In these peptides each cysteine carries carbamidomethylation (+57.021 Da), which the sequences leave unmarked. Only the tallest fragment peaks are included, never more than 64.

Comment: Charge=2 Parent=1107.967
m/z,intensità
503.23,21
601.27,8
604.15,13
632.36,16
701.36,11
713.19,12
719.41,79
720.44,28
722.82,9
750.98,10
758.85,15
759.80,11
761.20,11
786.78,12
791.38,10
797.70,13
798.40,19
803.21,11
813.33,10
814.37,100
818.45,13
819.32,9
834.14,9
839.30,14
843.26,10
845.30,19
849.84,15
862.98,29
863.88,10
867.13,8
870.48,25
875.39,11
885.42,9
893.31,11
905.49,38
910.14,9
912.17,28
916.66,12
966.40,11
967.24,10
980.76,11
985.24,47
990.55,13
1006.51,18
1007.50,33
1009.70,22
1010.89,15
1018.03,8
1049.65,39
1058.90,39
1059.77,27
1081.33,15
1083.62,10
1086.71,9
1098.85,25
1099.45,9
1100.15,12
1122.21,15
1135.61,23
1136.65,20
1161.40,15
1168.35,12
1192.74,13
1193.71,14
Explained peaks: 719.41 y6 | 985.24 y18(2+) | 1049.65 y19-H2O(2+) | 1058.90 y19(2+) | 905.49 y8 | 720.44 y6 13C | 1135.61 y10 | 503.23 y4 | 1136.65 y10 13C | 798.40 y14(2+) | 1006.51 y9 | 632.36 y5 | 818.45 y7 | 701.36 y6-H2O
Call: VFGNDSDDDDETSVSESLQR - 99%
Mods: none
Share of listed intensity explained: 35%
Bonds covered: 10 of 19
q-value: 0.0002
Protein: Nuclear speckle splicing regulatory protein 1 (NSRP1, Q9H0G5)
Protein positions: 28-47

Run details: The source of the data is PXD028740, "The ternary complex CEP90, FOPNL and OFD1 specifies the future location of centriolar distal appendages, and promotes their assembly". Taxonomy: Homo sapiens. Conditions of this sample: strain: HEK293 Flp-In T-REx; material: centrosome-nucleus complexes; extract: streptavidin pull-down (BioID). Protein cleavage by trypsin. Mass spectrometer Orbitrap Fusion, fragmentation CID. Fragments were measured at unit resolution, so match them within 0.5 m/z.